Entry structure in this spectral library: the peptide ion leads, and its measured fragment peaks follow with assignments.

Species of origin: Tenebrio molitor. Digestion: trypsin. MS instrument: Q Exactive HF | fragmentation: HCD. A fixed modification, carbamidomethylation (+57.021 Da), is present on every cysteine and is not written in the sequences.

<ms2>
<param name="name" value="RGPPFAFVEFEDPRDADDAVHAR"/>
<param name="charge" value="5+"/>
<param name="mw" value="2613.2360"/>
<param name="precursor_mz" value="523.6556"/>
<mz>110.072 120.081 129.103 130.066 130.087 136.076 141.066 143.118 147.113 159.092 171.113 173.129 175.119 183.149 186.088 186.124 190.624 191.117 192.111 197.128 199.180 200.139 201.124 214.129 215.139 219.113 219.149 224.103 229.118 230.149 231.114 233.166 242.150 244.166 246.155 249.124 249.160 252.098 259.108 260.197 277.159 280.092 284.197 288.204 297.120 311.182 314.085 323.136 350.211 368.156 373.282 375.238 383.216 401.287 408.202 423.717 437.730 482.284 489.280 493.252 512.319 525.280 527.313 530.331 531.317 533.315 553.321 555.315 559.351 598.349 602.369 603.287 609.314 611.801 615.354 616.349 626.344 645.359 668.342 670.279 673.329 680.381 699.416 701.322 702.384 731.357 733.832 741.308 745.420 749.371 751.420 758.444 762.414 771.450 773.408 791.448 807.370 846.426 871.886 932.523</mz>
<h>12 100 39 9 11 34 5 12 30 7 11 29 31 6 11 7 7 7 6 6 7 5 21 7 8 6 14 5 12 5 10 6 5 19 6 12 14 21 5 15 7 8 7 10 14 11 16 8 8 9 9 7 19 10 19 23 6 8 24 6 6 12 8 16 5 20 8 21 8 12 9 5 5 82 22 5 34 43 6 12 6 41 15 7 8 6 5 7 10 5 22 16 16 20 19 8 11 17 9 15</h>
<annotation>"immonium H" "immonium F" "" "" "" "" "" "" "" "" "" "" "y1" "" "" "" "" "" "y3++" "" "" "" "" "b2" "" "" "" "" "" "" "" "" "" "" "y2" "" "" "" "" "" "y5++" "" "" "" "" "b3" "" "" "" "" "" "" "y3" "" "y11+++" "" "" "y4" "" "" "" "" "" "" "" "" "y5" "b5" "" "a6" "" "y11-NH3++" "b6-NH3" "y11++" "" "" "b6" "" "y6" "int PRDADD" "" "" "" "" "" "" "y13++" "" "" "" "" "" "" "" "b7" "" "y14++" "" "y15++" ""</annotation>
</ms2>
Reliability: almost certain

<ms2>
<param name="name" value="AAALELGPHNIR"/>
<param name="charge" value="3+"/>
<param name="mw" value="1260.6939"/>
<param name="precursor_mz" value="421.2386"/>
<mz>110.072 115.087 115.096 120.081 127.087 129.102 130.087 136.075 138.066 143.082 143.118 147.113 155.081 157.134 169.097 171.113 173.128 175.119 185.128 197.127 199.181 200.876 211.144 214.118 214.154 215.102 215.139 225.123 235.117 242.149 243.109 243.134 248.159 254.148 255.146 256.164 257.160 258.146 260.196 266.124 270.156 272.167 286.139 288.202 292.139 296.161 302.577 308.171 314.171 318.682 325.191 326.177 338.681 343.206 347.193 356.219 363.218 385.210 395.226 402.246 403.735 412.261 444.292 450.740 456.294 459.251 460.735 468.257 472.288 506.795 516.254 519.261 522.278 524.797 539.305 558.281 559.319 571.352 581.375 616.324 619.331 630.293 636.358 655.346 658.389 666.470 672.405 675.360 676.348 693.380 729.421 743.436 765.391 766.378 789.436 806.298 806.462 917.491 935.505 1048.589</mz>
<h>13 100 4 14 3 16 9 6 2 82 38 15 3 76 8 8 4 24 65 8 13 25 4 16 3 3 22 5 5 5 3 32 6 4 3 6 3 2 5 3 18 2 3 9 3 3 3 3 22 32 3 3 3 4 40 3 4 7 5 19 41 2 17 5 2 42 4 14 14 3 3 2 2 17 18 3 25 5 3 14 3 3 52 8 27 4 12 3 6 100 16 3 2 5 3 3 52 7 34 3</h>
<annotation>"immonium H" "a2" "" "" "int GP-CO" "" "" "" "" "b2" "int LG-CO" "" "int GP" "int AL-CO" "" "int LG" "" "y1" "int AL" "" "" "" "" "b3" "" "" "int LE-CO" "int LE-H2O" "int PH" "" "" "int LE" "" "" "" "int AAL" "" "" "" "" "y4++" "" "" "y2" "int GPH" "int ALE-H2O" "" "" "int ALE" "y5++" "" "" "y6-NH3++" "" "y6++" "int LEL" "" "int AALE" "" "y3" "y7++" "" "" "" "" "y8-H2O++" "" "y8++" "" "" "" "" "y4-NH3" "y9++" "y4" "" "" "" "" "" "y5-NH3" "" "y5" "" "" "" "" "" "y6-NH3" "y6" "" "" "" "" "y7-NH3" "" "y7" "y8-H2O" "y8" "y9"</annotation>
</ms2>
Reliability: almost certain